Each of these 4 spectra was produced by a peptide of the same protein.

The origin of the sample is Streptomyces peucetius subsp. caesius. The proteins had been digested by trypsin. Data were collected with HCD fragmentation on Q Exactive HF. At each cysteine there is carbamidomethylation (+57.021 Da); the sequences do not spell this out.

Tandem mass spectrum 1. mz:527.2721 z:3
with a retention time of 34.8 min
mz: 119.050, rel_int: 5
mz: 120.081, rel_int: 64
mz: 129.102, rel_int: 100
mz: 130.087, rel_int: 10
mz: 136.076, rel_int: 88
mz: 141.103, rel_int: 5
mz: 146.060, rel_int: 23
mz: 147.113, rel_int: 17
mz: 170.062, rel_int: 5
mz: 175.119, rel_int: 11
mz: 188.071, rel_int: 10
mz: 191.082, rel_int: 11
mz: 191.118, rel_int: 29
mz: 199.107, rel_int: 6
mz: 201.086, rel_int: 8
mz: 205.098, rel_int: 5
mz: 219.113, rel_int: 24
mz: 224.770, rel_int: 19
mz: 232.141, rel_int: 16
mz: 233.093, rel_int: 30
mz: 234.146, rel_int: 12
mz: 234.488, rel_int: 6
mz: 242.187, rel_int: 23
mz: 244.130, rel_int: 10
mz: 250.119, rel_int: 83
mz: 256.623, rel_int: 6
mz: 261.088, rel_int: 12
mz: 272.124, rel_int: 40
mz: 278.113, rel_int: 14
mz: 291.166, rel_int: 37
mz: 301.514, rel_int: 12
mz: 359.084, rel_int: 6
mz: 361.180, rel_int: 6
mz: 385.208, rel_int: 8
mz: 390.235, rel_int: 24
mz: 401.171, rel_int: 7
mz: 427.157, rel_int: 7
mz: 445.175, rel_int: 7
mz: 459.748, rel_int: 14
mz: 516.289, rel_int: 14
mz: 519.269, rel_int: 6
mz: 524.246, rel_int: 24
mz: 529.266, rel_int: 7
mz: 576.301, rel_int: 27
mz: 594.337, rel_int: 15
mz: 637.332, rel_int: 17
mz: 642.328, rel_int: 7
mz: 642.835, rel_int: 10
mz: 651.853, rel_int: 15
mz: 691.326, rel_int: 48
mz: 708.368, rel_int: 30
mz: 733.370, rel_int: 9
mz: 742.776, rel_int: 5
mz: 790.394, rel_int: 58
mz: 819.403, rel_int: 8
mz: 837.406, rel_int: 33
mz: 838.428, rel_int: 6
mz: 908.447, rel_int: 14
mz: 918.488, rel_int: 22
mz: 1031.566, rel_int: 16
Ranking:
1. NYDGVLKVDGEVGSK | 0.99
Ions assigned: y1-H2O at 129.102, y1-NH3 at 130.087, imm(Y) at 136.076, y1 at 147.113, y2 at 234.146, LK internal at 242.187, VGS internal at 244.130, a2 at 250.119, b2-NH3 at 261.088, DGV internal at 272.124, b2 at 278.113, y3 at 291.166, DGVL internal at 385.208, y4 at 390.235, y9++ at 459.748, y10++ at 516.289, y5 at 519.269, y6 at 576.301, y12++ at 594.337, y13-H2O++ at 642.835, y13++ at 651.853, y7 at 691.326, y14++ at 733.370, b7 at 790.394, y9 at 918.488, y10 at 1031.566

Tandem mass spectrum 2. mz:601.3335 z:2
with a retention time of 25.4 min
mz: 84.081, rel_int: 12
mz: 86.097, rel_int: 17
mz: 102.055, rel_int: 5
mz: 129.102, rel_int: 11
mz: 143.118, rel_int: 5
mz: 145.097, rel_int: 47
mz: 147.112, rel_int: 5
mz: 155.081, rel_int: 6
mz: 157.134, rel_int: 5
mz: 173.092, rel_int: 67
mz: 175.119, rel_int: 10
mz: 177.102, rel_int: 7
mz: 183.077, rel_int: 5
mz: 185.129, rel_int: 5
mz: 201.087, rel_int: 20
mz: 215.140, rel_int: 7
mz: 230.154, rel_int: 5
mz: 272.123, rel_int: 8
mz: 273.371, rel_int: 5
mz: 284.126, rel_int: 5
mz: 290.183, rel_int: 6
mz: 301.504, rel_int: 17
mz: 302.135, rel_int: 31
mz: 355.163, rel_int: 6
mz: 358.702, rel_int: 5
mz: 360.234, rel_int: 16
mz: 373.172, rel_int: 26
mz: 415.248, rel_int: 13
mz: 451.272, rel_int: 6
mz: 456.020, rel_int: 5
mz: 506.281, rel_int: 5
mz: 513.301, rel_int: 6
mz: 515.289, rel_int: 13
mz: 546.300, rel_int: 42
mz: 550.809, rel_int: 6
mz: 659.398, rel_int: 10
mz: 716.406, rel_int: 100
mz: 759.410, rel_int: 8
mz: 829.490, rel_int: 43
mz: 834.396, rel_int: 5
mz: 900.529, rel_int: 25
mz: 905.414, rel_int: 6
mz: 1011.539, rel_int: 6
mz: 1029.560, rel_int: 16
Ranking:
1. TAEALGLGEKGR | 0.99
Ions assigned: imm(K-NH3) at 84.081, imm(L/I) at 86.097, imm(E) at 102.055, a2 at 145.097, b2-H2O at 155.081, AL-CO internal at 157.134, b2 at 173.092, y1 at 175.119, AE-H2O internal at 183.077, AL internal at 185.129, AE internal at 201.087, AEA internal at 272.123, b3-H2O at 284.126, b3 at 302.135, b4-H2O at 355.163, y7++ at 358.702, y3 at 360.234, b4 at 373.172, y8++ at 415.248, y10-H2O++ at 506.281, y10++ at 515.289, y5 at 546.300, y11++ at 550.809, y7 at 716.406, y8 at 829.490, y9 at 900.529, y10 at 1029.560

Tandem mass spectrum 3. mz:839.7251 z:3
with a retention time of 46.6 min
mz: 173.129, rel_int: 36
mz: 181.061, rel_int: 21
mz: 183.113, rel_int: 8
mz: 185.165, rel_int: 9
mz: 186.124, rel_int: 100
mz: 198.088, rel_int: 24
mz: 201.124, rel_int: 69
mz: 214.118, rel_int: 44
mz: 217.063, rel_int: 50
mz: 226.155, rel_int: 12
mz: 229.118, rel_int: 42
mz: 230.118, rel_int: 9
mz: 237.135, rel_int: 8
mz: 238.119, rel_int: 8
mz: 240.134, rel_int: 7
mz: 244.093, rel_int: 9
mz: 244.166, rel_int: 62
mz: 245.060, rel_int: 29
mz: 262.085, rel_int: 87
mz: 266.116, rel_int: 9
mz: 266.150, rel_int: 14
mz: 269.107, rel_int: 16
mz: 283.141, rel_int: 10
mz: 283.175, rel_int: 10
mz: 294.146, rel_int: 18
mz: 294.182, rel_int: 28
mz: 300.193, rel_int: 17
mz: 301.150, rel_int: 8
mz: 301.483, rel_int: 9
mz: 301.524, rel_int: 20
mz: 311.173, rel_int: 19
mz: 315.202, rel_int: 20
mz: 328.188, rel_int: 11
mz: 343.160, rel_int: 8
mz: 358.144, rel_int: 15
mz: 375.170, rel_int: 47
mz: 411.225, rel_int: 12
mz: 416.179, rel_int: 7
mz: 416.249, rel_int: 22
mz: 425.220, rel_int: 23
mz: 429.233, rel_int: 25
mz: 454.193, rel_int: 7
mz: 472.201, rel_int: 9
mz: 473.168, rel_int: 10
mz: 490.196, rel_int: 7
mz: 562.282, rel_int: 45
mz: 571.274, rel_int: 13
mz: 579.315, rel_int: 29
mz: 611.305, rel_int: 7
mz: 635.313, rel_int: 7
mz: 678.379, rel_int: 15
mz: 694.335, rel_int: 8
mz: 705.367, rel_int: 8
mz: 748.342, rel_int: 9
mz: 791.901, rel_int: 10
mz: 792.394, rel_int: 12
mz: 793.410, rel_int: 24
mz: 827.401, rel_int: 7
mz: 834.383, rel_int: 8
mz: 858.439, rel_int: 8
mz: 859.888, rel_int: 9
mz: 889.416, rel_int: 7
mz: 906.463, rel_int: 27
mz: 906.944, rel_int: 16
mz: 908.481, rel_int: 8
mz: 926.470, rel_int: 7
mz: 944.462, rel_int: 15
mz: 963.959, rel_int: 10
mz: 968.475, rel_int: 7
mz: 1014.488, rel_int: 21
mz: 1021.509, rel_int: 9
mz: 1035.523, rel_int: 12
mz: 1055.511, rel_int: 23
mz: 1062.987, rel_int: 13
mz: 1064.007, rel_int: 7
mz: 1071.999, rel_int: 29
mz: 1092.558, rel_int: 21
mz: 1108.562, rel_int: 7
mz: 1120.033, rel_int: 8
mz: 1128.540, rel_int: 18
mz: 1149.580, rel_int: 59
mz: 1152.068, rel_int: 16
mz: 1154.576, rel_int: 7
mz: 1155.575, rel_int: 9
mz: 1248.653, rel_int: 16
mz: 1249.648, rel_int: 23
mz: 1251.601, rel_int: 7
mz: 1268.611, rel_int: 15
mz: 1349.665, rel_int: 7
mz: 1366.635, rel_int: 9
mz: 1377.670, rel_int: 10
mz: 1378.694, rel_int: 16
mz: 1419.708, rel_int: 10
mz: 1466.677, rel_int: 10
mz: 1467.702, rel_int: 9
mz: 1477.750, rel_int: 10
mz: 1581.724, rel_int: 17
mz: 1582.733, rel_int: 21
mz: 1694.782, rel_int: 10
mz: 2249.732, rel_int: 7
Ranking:
1. M[+15.9949]NLDTDTQYAFTRPVADHMFK | 0.99
Ions assigned: b2-CH4SO at 198.088, b2-NH3 at 245.060, b2 at 262.085, y2 at 294.182, b3-CH4SO at 311.173, NLD internal at 343.160, b3-NH3 at 358.144, b3 at 375.170, y3 at 425.220, b4-NH3 at 473.168, b4 at 490.196, y4 at 562.282, y6 at 748.342, y13++ at 791.901, y15++ at 906.463, y8-H2O at 926.470, y8 at 944.462, y16++ at 963.959, y17++ at 1014.488, y18-H2O++ at 1062.987, y18++ at 1071.999, y19-NH3++ at 1120.033, y19++ at 1128.540, y12 at 1419.708
Probably co-isolated: TVVEVGGEIDVYTAPK, 2+, precursor 838.95. Ions: b2 at 201.124, y2 at 244.166, b3 at 300.193, y3 at 315.202, y4 at 416.249, b4 at 429.233, y5 at 579.315, y6 at 678.379, y7 at 793.410, y10 at 1092.558, y11 at 1149.580, y12 at 1248.653

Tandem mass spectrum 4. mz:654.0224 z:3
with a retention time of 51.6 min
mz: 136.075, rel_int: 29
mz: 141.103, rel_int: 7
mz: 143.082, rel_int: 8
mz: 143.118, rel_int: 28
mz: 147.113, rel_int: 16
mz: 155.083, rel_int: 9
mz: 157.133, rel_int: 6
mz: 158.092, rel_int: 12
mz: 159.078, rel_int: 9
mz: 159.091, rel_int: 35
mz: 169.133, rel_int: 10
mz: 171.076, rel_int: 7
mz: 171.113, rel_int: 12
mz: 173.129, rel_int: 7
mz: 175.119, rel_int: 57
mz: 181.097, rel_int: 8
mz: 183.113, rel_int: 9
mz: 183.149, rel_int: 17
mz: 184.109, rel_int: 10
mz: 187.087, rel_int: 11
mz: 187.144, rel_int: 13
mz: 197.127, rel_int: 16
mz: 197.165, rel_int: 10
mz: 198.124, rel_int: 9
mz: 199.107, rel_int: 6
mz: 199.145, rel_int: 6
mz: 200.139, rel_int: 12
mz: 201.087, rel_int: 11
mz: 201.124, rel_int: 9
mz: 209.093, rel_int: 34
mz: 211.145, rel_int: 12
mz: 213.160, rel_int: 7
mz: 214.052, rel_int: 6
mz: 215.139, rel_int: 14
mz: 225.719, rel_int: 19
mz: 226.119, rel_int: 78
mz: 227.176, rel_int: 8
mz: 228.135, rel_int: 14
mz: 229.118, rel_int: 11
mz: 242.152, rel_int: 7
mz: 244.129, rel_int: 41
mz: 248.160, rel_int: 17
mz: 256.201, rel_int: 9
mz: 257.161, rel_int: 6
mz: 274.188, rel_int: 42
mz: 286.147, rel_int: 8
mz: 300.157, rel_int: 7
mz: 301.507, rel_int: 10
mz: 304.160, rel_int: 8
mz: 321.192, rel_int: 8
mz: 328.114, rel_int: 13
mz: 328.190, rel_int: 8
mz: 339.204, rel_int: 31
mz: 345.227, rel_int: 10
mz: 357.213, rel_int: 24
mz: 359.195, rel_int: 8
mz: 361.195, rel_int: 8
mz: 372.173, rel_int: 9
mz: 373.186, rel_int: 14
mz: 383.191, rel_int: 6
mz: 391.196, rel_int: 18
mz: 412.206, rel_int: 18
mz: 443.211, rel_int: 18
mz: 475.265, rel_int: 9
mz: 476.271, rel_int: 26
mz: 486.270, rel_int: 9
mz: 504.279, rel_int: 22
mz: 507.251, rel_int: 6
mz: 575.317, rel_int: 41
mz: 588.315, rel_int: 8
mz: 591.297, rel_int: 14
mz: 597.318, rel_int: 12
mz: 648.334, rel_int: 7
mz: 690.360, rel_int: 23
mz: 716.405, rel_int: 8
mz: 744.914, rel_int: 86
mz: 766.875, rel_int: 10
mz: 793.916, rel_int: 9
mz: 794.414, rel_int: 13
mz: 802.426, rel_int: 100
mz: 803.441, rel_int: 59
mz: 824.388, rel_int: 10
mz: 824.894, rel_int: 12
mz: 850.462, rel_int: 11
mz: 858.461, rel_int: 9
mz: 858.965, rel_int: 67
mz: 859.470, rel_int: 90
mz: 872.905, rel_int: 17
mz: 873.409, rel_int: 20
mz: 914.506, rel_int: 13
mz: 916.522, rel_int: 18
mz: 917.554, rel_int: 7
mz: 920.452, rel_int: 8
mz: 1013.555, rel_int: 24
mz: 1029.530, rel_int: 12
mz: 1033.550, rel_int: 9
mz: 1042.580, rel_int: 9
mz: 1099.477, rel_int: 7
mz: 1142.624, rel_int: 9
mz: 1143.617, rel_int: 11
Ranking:
1. DKLDGYVRPLLDISAER | 0.99
Ions assigned: imm(Y) at 136.075, y1-NH3 at 158.092, SA internal at 159.078, IS-CO internal at 173.129, y1 at 175.119, IS-H2O internal at 183.113, PL-CO internal at 183.149, AE internal at 201.087, IS internal at 201.124, PL internal at 211.145, b2-H2O at 226.119, LL internal at 227.176, LD internal at 229.118, b2 at 244.129, y2-H2O at 286.147, y2 at 304.160, b3-H2O at 339.204, b3 at 357.213, y5 at 575.317, precursor-NH3+++ at 648.334, y12++ at 716.405, y13++ at 744.914, y14-NH3++ at 793.916, y14-NH3++ iso1 at 794.414, y14++ at 802.426, y7 at 803.441, y15-NH3++ at 850.462, y15++ at 858.965, y15++ iso1 at 859.470, y16-NH3++ at 914.506, y8 at 916.522, y9 at 1013.555

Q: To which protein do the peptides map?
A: Fructose-bisphosphate aldolase (fbaA, A0ABY6I8X1).

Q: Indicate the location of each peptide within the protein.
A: DKLDGYVRPLLDISAER (100-116), TAEALGLGEKGR (190-201), MNLDTDTQYAFTRPVADHMFK (270-290), NYDGVLKVDGEVGSK (291-305).

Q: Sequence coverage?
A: 65 of 340 residues (19%).